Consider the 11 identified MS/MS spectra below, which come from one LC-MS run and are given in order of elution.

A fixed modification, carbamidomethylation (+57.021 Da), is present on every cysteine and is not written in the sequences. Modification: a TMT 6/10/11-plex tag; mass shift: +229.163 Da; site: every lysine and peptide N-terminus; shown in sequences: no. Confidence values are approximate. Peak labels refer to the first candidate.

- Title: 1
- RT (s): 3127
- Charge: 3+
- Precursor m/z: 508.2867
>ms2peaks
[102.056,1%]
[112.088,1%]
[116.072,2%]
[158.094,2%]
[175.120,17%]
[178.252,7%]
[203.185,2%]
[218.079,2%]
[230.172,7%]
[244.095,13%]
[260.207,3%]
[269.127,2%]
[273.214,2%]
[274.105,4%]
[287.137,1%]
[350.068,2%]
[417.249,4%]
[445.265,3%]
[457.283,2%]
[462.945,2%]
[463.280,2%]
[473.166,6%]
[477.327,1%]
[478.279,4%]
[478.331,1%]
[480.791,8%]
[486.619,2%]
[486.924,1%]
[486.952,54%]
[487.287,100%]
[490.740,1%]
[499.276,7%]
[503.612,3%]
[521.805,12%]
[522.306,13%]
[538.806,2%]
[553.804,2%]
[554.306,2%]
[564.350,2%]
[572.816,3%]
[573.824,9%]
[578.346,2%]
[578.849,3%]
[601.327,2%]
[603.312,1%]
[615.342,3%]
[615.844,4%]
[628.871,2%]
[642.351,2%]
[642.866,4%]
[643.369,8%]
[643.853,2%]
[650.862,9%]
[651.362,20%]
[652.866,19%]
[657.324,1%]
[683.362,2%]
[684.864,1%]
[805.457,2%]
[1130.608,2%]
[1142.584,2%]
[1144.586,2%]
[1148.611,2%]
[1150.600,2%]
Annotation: 102.056 -> immonium E, 112.088 -> immonium R-NH3, 158.094 -> y1-NH3, 175.120 -> y1, 230.172 -> cleaved tag, 287.137 -> y2-NH3, 417.249 -> y3, 480.791 -> y6(2+), 486.952 -> parent-CH4SO(3+), 499.276 -> b3-CH4SO, 553.804 -> b6(2+), 554.306 -> b6(2+) isotope, 573.824 -> y8(2+), 603.312 -> y5
Putative IDs:
* M[Oxidation]ADKGEIER (90%)
Elemental formula: C58[13C]8H113N15[15N]2O21S | Matched intensity: 29% | Taxon: Desulfitobacterium hafniense | Precursor neutral mass: 1521.838 Da | Residues the ladder does not order: A2-D3, G5-E6, I7-E8

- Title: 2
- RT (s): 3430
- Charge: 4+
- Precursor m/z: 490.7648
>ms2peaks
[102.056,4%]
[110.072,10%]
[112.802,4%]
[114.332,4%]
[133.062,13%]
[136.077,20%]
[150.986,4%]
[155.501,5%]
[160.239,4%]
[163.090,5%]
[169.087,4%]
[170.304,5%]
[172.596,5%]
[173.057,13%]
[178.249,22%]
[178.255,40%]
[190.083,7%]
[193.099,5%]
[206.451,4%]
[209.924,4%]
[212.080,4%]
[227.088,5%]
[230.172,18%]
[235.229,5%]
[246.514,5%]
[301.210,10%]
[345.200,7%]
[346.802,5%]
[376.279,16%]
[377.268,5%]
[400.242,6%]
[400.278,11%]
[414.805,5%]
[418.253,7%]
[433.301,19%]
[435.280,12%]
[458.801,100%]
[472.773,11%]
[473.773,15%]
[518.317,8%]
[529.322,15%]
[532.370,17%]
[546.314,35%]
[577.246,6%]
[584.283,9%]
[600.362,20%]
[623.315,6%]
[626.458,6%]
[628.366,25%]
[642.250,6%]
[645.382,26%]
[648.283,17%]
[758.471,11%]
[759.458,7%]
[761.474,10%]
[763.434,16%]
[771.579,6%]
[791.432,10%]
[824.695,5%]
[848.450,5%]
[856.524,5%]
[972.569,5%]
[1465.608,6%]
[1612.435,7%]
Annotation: 102.056 -> immonium E, 110.072 -> immonium H, 230.172 -> cleaved tag, 301.210 -> b1, 376.279 -> y1, 400.278 -> b2, 433.301 -> y2, 529.322 -> b3, 532.370 -> y3, 600.362 -> b4
Putative IDs:
* AVEAM[Oxidation]QEGTHEVGK (99%)
Elemental formula: C77[13C]8H140N20[15N]2O28S | Matched intensity: 19% | Taxon: Desulfitobacterium hafniense | Precursor neutral mass: 1959.030 Da | Residues the ladder does not order: M5-E11

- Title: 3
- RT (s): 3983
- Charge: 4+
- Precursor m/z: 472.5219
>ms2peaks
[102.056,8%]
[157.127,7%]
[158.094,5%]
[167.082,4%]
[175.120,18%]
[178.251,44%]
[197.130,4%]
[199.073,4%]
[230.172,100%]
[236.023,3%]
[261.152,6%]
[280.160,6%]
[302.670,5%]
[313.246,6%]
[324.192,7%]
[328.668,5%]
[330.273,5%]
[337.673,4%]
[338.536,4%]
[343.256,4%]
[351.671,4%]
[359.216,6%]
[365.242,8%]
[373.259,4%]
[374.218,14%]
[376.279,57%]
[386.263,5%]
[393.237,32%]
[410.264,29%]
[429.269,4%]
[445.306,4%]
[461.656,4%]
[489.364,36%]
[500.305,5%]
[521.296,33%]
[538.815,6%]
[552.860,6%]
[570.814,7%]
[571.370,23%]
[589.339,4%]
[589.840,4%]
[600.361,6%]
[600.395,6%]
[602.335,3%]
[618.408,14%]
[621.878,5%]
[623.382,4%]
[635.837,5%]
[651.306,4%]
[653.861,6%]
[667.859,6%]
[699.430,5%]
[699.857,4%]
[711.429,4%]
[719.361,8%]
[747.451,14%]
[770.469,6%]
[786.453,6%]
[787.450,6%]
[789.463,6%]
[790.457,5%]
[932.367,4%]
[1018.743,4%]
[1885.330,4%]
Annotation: 102.056 -> immonium E, 230.172 -> cleaved tag, 365.242 -> a1, 376.279 -> y1, 393.237 -> b1, 489.364 -> y2, 521.296 -> b2, 552.860 -> y5(2+), 570.814 -> b5(2+), 600.395 -> y3-H2O, 618.408 -> y3, 651.306 -> b3-NH3, 699.857 -> b7(2+), 719.361 -> b4-CH4SO, 747.451 -> y4
Putative IDs:
* YQM[Oxidation]DKEELK (99%)
Elemental formula: C75[13C]12H142N15[15N]3O25S | Matched intensity: 50% | Taxon: Desulfitobacterium hafniense | Precursor neutral mass: 1886.058 Da | Residues the ladder does not order: M3-D4

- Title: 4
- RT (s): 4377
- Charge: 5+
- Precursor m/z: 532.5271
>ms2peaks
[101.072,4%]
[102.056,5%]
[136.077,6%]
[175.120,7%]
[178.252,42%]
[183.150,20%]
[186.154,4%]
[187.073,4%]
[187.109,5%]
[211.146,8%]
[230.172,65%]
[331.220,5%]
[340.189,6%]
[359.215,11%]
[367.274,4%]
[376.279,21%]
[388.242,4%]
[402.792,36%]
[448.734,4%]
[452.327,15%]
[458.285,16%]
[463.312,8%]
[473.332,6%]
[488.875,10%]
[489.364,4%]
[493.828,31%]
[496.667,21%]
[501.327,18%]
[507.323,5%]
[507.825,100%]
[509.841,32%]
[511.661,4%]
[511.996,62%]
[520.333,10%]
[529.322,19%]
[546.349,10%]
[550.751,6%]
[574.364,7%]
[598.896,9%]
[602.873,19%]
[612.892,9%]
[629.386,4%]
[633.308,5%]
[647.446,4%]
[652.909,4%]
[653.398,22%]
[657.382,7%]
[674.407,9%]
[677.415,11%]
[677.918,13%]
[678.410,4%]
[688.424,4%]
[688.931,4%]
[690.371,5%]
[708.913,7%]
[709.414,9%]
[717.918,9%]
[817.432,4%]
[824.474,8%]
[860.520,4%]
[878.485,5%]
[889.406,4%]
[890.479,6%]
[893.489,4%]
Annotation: 101.072 -> immonium Q, 102.056 -> immonium E, 183.150 -> internal PI-CO, 187.073 -> internal GE, 211.146 -> internal PI, 230.172 -> cleaved tag, 331.220 -> a1, 340.189 -> internal PIE, 359.215 -> b1, 367.274 -> y2(2+), 376.279 -> y1, 402.792 -> y3(2+), 452.327 -> y4(2+), 458.285 -> b2, 501.327 -> a3, 507.825 -> b5(2+), 509.841 -> y5(2+), 529.322 -> b3, 574.364 -> y6(2+), 602.873 -> y7(2+), 612.892 -> b7(2+), 629.386 -> a4, 653.398 -> y8(2+), 657.382 -> b4, 677.415 -> b8(2+), 677.918 -> b8(2+) isotope, 708.913 -> y9-H2O(2+), 709.414 -> y9-H2O(2+) isotope, 717.918 -> y9(2+), 878.485 -> b12(2+)
Putative IDs:
* EVAQKPIETGEDVAKK (99%)
Elemental formula: C107[13C]16H208N24[15N]4O35 | Matched intensity: 61% | Taxon: Desulfitobacterium hafniense | Precursor neutral mass: 2657.599 Da | Residues the ladder does not order: P6-I7

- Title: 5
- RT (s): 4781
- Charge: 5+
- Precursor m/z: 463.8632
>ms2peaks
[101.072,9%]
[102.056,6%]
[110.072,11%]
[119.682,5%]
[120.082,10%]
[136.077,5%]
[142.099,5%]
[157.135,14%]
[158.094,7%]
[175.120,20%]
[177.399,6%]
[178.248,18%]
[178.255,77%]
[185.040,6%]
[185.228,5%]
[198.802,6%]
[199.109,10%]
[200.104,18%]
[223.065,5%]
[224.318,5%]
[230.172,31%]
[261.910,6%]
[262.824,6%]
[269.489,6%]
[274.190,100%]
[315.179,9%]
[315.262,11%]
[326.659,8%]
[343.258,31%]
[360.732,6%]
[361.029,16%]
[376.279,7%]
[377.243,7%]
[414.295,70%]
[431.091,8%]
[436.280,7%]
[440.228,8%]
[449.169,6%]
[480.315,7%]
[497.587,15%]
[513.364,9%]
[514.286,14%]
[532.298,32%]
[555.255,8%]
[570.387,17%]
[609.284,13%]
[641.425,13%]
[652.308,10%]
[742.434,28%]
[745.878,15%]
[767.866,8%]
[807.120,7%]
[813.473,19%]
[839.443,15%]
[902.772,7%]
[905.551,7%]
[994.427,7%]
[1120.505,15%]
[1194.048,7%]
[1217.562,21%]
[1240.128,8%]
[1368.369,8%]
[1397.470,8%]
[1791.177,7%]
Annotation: 102.056 -> immonium E, 110.072 -> immonium H, 158.094 -> y1-NH3, 175.120 -> y1, 200.104 -> internal GAA, 230.172 -> cleaved tag, 274.190 -> y2, 315.262 -> a1, 343.258 -> b1, 414.295 -> b2, 440.228 -> internal PEGR, 497.587 -> y13(3+), 513.364 -> b3, 570.387 -> b4, 641.425 -> b5, 652.308 -> internal PEGRPD, 745.878 -> y13(2+), 839.443 -> y7
Putative IDs:
* IAVGAAIPEGRPDHAEIDVR (90%)
Elemental formula: C98[13C]4H168N29[15N]O31 | Matched intensity: 45% | Taxon: Desulfitobacterium hafniense | Precursor neutral mass: 2314.280 Da | Residues the ladder does not order: A6-I7, P8-D13, H14-D18

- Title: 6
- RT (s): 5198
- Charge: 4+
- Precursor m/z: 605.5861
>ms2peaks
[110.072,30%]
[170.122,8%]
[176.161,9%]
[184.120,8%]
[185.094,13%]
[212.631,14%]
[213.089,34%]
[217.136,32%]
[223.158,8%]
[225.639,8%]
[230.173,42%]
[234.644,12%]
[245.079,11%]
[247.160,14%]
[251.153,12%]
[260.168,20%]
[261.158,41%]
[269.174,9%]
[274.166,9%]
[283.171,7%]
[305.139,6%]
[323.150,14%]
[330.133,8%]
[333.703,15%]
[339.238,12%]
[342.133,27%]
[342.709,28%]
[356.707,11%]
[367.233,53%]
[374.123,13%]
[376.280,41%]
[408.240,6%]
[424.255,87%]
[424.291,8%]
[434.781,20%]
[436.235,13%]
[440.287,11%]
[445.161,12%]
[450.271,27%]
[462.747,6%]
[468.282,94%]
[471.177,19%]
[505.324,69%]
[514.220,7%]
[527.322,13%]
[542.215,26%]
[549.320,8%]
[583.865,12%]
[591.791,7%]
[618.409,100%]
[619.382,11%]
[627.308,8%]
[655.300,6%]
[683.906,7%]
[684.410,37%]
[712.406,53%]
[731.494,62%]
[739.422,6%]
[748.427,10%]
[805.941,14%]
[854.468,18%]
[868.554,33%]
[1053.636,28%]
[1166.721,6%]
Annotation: 110.072 -> immonium H, 184.120 -> b1(2+), 185.094 -> internal PD-CO, 213.089 -> internal PD, 223.158 -> internal HL-CO, 225.639 -> b2-H2O(2+), 230.173 -> cleaved tag, 234.644 -> b2(2+), 245.079 -> internal DE, 251.153 -> internal HL, 274.166 -> b3-H2O(2+), 283.171 -> b3(2+), 323.150 -> internal GQH, 330.133 -> internal EEA, 339.238 -> a1, 342.133 -> internal PDE, 356.707 -> b4(2+), 367.233 -> b1, 374.123 -> internal DEE, 376.280 -> y1, 434.781 -> y5(2+), 436.235 -> internal IGQH, 440.287 -> a2, 445.161 -> internal DEEA, 450.271 -> b2-H2O, 462.747 -> b6(2+), 468.282 -> b2, 471.177 -> internal PDEE, 505.324 -> y2, 527.322 -> y7(2+), 542.215 -> internal PDEEA, 583.865 -> y8(2+), 591.791 -> b8(2+), 618.409 -> y3, 619.382 -> y9(2+), 627.308 -> b9(2+), 655.300 -> internal PDEEAI, 683.906 -> y10(2+), 684.410 -> a4, 712.406 -> b4, 731.494 -> y4, 739.422 -> y11-H2O(2+), 748.427 -> y11(2+), 805.941 -> y12(2+), 854.468 -> y13(2+), 868.554 -> y5, 1053.636 -> y7, 1166.721 -> y8
Putative IDs:
* HTPFPDEEAIGQHLIEK (99%)
Elemental formula: C104[13C]8H173N25[15N]2O32 | Matched intensity: 78% | Taxon: Desulfitobacterium hafniense | Precursor neutral mass: 2418.315 Da | Residues the ladder does not order: G11-Q12

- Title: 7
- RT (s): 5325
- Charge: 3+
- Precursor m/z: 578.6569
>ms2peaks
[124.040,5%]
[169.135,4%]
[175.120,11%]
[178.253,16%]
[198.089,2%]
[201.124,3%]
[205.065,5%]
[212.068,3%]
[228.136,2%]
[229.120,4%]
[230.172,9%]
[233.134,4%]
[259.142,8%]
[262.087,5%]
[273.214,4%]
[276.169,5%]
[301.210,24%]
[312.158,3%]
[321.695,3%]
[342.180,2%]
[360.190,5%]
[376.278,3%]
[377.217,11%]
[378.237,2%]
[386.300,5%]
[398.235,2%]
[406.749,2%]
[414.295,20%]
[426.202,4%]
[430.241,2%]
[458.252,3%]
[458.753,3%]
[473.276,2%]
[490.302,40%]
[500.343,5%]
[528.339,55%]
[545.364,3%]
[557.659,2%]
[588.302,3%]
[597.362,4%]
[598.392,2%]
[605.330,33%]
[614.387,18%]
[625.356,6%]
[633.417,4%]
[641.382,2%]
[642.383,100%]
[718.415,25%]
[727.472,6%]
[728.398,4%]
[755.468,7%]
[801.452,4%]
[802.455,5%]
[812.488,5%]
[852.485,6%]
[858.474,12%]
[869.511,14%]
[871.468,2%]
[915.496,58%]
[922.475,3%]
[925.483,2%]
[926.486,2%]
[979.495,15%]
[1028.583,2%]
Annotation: 175.120 -> y1, 201.124 -> internal ID-CO, 205.065 -> internal GM[Oxidation], 228.136 -> internal LN, 229.120 -> internal ID, 230.172 -> cleaved tag, 259.142 -> y2-NH3, 262.087 -> internal GGM[Oxidation], 273.214 -> a1, 276.169 -> y2, 301.210 -> b1, 342.180 -> internal LNN, 360.190 -> y3-NH3, 377.217 -> y3, 386.300 -> a2, 414.295 -> b2, 473.276 -> y4-NH3, 490.302 -> y4, 500.343 -> a3, 528.339 -> b3, 588.302 -> y5-NH3, 605.330 -> y5, 614.387 -> a4, 625.356 -> b4-NH3, 642.383 -> b4, 718.415 -> y6, 727.472 -> a5, 755.468 -> b5, 801.452 -> y7-CH4SO, 812.488 -> b6, 852.485 -> b7-NH3, 858.474 -> y8-CH4SO, 869.511 -> b7, 915.496 -> y9-CH4SO, 922.475 -> y8, 979.495 -> y9, 1028.583 -> y10-CH4SO
Putative IDs:
* ALNNLGGM[Oxidation]IDITTR (99%)
Elemental formula: C70[13C]4H129N20[15N]O24S | Matched intensity: 85% | Taxon: Desulfitobacterium hafniense | Precursor neutral mass: 1732.949 Da | Residues the ladder does not order: none

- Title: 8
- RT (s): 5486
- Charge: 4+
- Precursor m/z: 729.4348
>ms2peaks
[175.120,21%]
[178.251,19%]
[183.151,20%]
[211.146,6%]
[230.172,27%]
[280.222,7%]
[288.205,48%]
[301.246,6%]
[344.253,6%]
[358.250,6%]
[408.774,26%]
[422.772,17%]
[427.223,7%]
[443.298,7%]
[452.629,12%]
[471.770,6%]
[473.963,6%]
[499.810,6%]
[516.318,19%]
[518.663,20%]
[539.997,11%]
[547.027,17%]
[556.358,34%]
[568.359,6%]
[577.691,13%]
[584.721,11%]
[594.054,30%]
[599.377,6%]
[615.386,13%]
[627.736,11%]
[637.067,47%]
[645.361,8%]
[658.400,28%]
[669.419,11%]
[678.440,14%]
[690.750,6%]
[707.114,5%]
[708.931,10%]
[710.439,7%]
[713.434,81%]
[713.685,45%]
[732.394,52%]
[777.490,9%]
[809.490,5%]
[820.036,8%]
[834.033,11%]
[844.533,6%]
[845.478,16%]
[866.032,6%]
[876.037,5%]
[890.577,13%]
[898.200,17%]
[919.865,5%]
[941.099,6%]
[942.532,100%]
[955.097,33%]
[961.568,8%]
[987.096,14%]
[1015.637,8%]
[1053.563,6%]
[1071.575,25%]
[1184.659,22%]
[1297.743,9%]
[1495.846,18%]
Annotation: 175.120 -> y1, 183.151 -> internal PI-CO, 211.146 -> internal PI, 230.172 -> cleaved tag, 288.205 -> y2, 358.250 -> b3(2+), 422.772 -> b4(2+), 427.223 -> internal EPIS, 471.770 -> y8(2+), 473.963 -> b7(3+), 516.318 -> y4, 539.997 -> b9(3+), 577.691 -> b10(3+), 615.386 -> b11(3+), 645.361 -> y5, 658.400 -> b12(3+), 690.750 -> b13(3+), 710.439 -> b7(2+), 713.434 -> parent-CH4SO(4+), 713.685 -> parent-CH4SO(4+) isotope, 732.394 -> y6, 809.490 -> b9(2+), 844.533 -> b4, 845.478 -> y7, 866.032 -> b10(2+), 942.532 -> y8, 987.096 -> b12(2+), 1053.563 -> y9-H2O, 1071.575 -> y9, 1184.659 -> y10, 1297.743 -> y11, 1495.846 -> y13
Putative IDs:
* KGAEM[Oxidation]AKPTLLEPISEVEIR (99%)
Elemental formula: C121[13C]12H227N28[15N]3O38S | Matched intensity: 61% | Taxon: Desulfitobacterium hafniense | Precursor neutral mass: 2913.710 Da | Residues the ladder does not order: K1-A3, M5-K7, P8-T9, V17-E18

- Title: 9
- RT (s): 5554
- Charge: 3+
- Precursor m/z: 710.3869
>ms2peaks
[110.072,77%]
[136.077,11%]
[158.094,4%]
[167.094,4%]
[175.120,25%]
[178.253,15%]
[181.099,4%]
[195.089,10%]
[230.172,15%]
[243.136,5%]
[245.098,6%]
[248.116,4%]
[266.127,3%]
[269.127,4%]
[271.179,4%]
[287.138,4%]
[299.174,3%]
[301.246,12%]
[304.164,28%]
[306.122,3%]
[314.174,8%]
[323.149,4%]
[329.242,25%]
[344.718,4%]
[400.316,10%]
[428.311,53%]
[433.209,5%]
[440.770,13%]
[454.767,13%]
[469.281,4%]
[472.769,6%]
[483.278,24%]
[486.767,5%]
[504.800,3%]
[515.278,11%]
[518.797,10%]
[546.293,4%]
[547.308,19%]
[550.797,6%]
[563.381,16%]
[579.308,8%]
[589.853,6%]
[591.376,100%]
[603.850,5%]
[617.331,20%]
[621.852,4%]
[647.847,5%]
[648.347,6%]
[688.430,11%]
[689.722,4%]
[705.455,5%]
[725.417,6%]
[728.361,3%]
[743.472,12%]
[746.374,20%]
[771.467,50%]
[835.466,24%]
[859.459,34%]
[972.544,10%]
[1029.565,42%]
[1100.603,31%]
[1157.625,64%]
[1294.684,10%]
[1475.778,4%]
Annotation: 110.072 -> immonium H, 136.077 -> immonium Y, 158.094 -> y1-NH3, 167.094 -> internal HG-CO, 175.120 -> y1, 195.089 -> internal HG, 230.172 -> cleaved tag, 243.136 -> internal IE, 245.098 -> internal PM[Oxidation], 266.127 -> internal HGA, 287.138 -> y2-NH3, 299.174 -> internal GAGI, 301.246 -> a1, 304.164 -> y2, 314.174 -> internal IEA, 323.149 -> internal HGAG, 329.242 -> b1, 400.316 -> a2, 428.311 -> b2, 433.209 -> y3, 486.767 -> b6(2+), 515.278 -> b7(2+), 546.293 -> y4, 550.797 -> b8(2+), 563.381 -> a3, 579.308 -> b9(2+), 591.376 -> b3, 617.331 -> y5, 647.847 -> y12(2+), 648.347 -> y12(2+) isotope, 688.430 -> b4, 728.361 -> y6-H2O, 746.374 -> y6, 771.467 -> b5-CH4SO, 835.466 -> b5, 859.459 -> y7, 972.544 -> y8, 1029.565 -> y9, 1100.603 -> y10, 1157.625 -> y11, 1294.684 -> y12
Putative IDs:
* VVYPM[Oxidation]HGAGIIEAIEER (99%)
Elemental formula: C92[13C]4H154N23[15N]O28S | Matched intensity: 82% | Taxon: Desulfitobacterium hafniense | Precursor neutral mass: 2128.139 Da | Residues the ladder does not order: none

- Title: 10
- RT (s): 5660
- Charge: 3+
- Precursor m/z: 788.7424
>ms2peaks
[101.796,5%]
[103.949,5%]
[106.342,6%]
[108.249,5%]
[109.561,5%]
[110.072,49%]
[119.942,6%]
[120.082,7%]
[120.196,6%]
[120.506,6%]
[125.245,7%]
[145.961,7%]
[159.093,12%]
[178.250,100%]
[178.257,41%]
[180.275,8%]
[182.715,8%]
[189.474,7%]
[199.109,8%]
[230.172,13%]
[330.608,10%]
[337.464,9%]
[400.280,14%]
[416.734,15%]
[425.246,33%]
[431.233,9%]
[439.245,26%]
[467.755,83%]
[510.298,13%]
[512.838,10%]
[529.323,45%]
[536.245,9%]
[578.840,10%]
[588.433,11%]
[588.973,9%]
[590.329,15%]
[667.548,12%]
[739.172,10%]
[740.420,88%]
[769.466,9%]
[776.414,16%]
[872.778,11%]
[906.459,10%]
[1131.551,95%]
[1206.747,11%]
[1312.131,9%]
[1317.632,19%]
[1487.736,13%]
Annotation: 110.072 -> immonium H, 159.093 -> immonium W, 230.172 -> cleaved tag, 400.280 -> b2, 439.245 -> b6(2+), 467.755 -> b7(2+), 529.323 -> b3, 590.329 -> y5, 740.420 -> b5, 776.414 -> y6, 1131.551 -> y9, 1317.632 -> y10, 1487.736 -> y12
Putative IDs:
* AVEPNHGLWPEEWTSINR (99%)
Elemental formula: C104[13C]4H159N28[15N]O31 | Matched intensity: 52% | Taxon: Desulfitobacterium hafniense | Precursor neutral mass: 2363.205 Da | Residues the ladder does not order: A1-V2, P4-N5, P10-E12, T14-R18

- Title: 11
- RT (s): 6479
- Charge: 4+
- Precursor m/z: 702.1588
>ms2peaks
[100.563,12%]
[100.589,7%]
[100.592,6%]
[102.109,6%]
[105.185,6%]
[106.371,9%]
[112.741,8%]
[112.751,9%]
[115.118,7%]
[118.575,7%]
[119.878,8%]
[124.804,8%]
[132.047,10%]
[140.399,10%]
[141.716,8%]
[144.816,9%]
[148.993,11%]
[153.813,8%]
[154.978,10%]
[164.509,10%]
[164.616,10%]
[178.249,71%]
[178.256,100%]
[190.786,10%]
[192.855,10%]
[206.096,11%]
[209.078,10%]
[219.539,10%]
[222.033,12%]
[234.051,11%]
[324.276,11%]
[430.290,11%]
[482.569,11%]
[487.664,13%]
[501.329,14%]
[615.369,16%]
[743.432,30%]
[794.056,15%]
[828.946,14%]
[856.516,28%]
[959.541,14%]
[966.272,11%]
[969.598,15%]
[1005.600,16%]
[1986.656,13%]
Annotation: 430.290 -> b2, 501.329 -> b3, 615.369 -> b4, 743.432 -> b5, 856.516 -> b6, 969.598 -> b7
Putative IDs:
* SIANQLIIIDEAQNLNAHELK (90%)
Elemental formula: C118[13C]8H211N31[15N]2O38 | Matched intensity: 17% | Taxon: Desulfitobacterium hafniense | Precursor neutral mass: 2804.606 Da | Residues the ladder does not order: S1-I2, I8-K21

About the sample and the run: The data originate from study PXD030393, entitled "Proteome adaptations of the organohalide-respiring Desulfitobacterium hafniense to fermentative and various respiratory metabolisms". Sampled organism(s): Desulfitobacterium hafniense DCB-2. Sample details: strain: DCB-2; material: cells; extract: OFF-Gel peptide fraction; fraction: 03. The protease here was trypsin. These are HCD spectra acquired on Orbitrap Fusion Lumos.